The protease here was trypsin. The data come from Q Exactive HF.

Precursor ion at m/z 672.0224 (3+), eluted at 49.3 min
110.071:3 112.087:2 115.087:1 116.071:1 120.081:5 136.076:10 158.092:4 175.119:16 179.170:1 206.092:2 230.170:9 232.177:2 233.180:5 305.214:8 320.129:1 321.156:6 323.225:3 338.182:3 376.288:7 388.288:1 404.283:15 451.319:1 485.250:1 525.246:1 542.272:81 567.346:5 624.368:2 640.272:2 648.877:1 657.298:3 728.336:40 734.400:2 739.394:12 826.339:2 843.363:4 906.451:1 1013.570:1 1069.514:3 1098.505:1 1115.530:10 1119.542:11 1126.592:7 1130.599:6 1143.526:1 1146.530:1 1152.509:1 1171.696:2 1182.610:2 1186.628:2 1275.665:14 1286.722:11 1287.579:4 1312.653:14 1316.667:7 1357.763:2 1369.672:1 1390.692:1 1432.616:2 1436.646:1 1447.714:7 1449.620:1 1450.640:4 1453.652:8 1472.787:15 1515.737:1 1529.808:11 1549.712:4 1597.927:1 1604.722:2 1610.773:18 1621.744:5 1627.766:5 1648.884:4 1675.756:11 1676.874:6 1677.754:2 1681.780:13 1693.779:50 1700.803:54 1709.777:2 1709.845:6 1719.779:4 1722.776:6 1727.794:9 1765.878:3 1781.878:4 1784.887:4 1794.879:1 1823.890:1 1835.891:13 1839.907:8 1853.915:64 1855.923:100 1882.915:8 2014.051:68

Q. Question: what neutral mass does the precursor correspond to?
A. Neutral mass = 3 × (m/z − 1.00728) = 2013.045 Da.

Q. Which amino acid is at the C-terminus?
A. R (arginine).

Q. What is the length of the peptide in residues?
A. It has 12 residues.

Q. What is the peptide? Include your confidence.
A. [TMTpro]-VYGDK[TMTpro]DADGFYR
Confidence: 0.99
Other candidates: none found

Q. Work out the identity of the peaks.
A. 542.272 = y(4), 2014.051 = precursor, 728.336 = y(6), 1610.773 = y(11), 175.119 = y(1), 404.283 = b(1), 1472.787 = b(8), 1275.665 = y(8), 739.394 = b(4), 1286.722 = b(6), 1529.808 = b(9), 136.076 = Y immonium, 305.214 = whole tag, 1447.714 = y(10), 376.288 = a(1), 321.156 = y(2)-NH3, 1676.874 = b(10), 567.346 = b(2), 120.081 = F immonium, 843.363 = y(7), 1648.884 = a(10), 158.092 = y(1)-NH3, 657.298 = y(5), 338.182 = y(2), 1171.696 = b(5), 1357.763 = b(7), 826.339 = y(7)-NH3, 640.272 = y(5)-NH3, 112.087 = R-NH3 immonium, 734.400 = int(DK[TMTpro]DA), 624.368 = b(3), 525.246 = y(4)-NH3, 485.250 = y(3), 1390.692 = y(9)

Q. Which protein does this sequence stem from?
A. RIMS-binding protein 2 (Rimbp2, Q9JIR1), residues 885 to 896.